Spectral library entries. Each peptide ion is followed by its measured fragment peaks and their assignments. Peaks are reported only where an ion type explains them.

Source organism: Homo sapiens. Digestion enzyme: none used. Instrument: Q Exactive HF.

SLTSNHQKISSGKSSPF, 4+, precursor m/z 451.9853
{173.129, 999} a2
{263.140, 224} y2
{796.390, 135} y8
{201.123, 133} b2
{709.362, 91} y7
{166.087, 83} y1
{535.607, 81} y15^3+
{622.319, 51} y6
{360.191, 45} internal SSGK
{652.349, 36} y12^2+ isotope
{909.463, 33} y9
{583.316, 33} y11^2+
{350.175, 32} y3
{651.845, 28} y12^2+
Match probability: 99%